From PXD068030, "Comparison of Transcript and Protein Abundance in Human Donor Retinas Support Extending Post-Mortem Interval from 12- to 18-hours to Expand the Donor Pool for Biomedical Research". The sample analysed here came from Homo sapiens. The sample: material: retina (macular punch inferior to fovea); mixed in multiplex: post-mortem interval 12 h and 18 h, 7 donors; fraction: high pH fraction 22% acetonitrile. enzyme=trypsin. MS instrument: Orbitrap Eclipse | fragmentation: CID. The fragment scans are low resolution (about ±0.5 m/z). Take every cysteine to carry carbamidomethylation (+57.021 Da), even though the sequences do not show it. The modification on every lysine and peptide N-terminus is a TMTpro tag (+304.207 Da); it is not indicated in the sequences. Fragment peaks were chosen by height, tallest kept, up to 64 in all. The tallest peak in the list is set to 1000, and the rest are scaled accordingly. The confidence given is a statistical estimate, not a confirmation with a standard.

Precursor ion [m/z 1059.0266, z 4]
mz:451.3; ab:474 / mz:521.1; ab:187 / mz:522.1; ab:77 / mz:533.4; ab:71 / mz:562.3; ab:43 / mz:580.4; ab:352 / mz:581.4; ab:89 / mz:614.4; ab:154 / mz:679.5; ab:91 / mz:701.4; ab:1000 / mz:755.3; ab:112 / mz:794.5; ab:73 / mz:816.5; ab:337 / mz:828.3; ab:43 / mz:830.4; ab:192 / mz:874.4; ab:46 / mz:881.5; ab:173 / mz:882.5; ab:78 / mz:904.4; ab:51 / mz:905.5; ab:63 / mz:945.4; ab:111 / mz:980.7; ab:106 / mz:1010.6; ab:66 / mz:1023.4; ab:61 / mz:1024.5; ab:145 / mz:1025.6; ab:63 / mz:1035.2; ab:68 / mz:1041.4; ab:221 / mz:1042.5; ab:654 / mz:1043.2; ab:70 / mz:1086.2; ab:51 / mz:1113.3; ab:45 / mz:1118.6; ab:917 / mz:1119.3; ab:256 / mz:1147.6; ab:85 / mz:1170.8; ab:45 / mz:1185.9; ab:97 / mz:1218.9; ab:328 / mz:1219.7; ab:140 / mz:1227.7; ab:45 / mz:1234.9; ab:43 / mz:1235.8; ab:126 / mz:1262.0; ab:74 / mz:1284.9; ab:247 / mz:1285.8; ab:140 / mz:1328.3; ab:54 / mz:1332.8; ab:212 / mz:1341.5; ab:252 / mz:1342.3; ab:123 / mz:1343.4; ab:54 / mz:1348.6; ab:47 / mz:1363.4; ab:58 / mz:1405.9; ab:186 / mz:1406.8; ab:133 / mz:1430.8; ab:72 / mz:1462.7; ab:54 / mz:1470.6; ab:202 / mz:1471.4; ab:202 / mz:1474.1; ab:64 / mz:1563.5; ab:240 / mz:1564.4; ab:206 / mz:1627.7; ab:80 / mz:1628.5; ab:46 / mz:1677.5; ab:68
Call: DIPGPGEETFDPWLEHTNEVLEEWQVSDVEK - 99%
Formula: C178[13C]14H284N40[15N]4O63; Calculated mass: 4232.0723 Da; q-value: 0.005; Precursor neutral mass: 4232.077 Da; Stretches of unproven order: D1-I2, P3-D11, P12-W13, L14-N18, E19-V20
Marked peaks:
mz:451.3; ab:474; id:y1 / mz:521.1; ab:187; id:unassigned / mz:522.1; ab:77; id:unassigned / mz:533.4; ab:71; id:b2 / mz:562.3; ab:43; id:y2-H2O / mz:580.4; ab:352; id:y2 / mz:581.4; ab:89; id:y2 iso1 / mz:614.4; ab:154; id:unassigned / mz:679.5; ab:91; id:y3 / mz:701.4; ab:1000; id:unassigned / mz:755.3; ab:112; id:unassigned / mz:794.5; ab:73; id:y4 / mz:816.5; ab:337; id:unassigned / mz:828.3; ab:43; id:unassigned / mz:830.4; ab:192; id:y18+++ / mz:874.4; ab:46; id:unassigned / mz:881.5; ab:173; id:y5 / mz:882.5; ab:78; id:y5 iso1 / mz:904.4; ab:51; id:unassigned / mz:905.5; ab:63; id:unassigned / mz:945.4; ab:111; id:unassigned / mz:980.7; ab:106; id:y6 / mz:1010.6; ab:66; id:unassigned / mz:1023.4; ab:61; id:unassigned / mz:1024.5; ab:145; id:unassigned / mz:1025.6; ab:63; id:unassigned / mz:1035.2; ab:68; id:unassigned / mz:1041.4; ab:221; id:unassigned / mz:1042.5; ab:654; id:unassigned / mz:1043.2; ab:70; id:unassigned / mz:1086.2; ab:51; id:unassigned / mz:1113.3; ab:45; id:unassigned / mz:1118.6; ab:917; id:unassigned / mz:1119.3; ab:256; id:unassigned / mz:1147.6; ab:85; id:unassigned / mz:1170.8; ab:45; id:b18++ / mz:1185.9; ab:97; id:unassigned / mz:1218.9; ab:328; id:unassigned / mz:1219.7; ab:140; id:unassigned / mz:1227.7; ab:45; id:unassigned / mz:1234.9; ab:43; id:unassigned / mz:1235.8; ab:126; id:unassigned / mz:1262.0; ab:74; id:unassigned / mz:1284.9; ab:247; id:b20++ / mz:1285.8; ab:140; id:unassigned / mz:1328.3; ab:54; id:unassigned / mz:1332.8; ab:212; id:unassigned / mz:1341.5; ab:252; id:b21++ / mz:1342.3; ab:123; id:unassigned / mz:1343.4; ab:54; id:unassigned / mz:1348.6; ab:47; id:unassigned / mz:1363.4; ab:58; id:unassigned / mz:1405.9; ab:186; id:b22++ / mz:1406.8; ab:133; id:unassigned / mz:1430.8; ab:72; id:unassigned / mz:1462.7; ab:54; id:b11 / mz:1470.6; ab:202; id:b23++ / mz:1471.4; ab:202; id:unassigned / mz:1474.1; ab:64; id:unassigned / mz:1563.5; ab:240; id:b24++ / mz:1564.4; ab:206; id:unassigned / mz:1627.7; ab:80; id:unassigned / mz:1628.5; ab:46; id:unassigned / mz:1677.5; ab:68; id:unassigned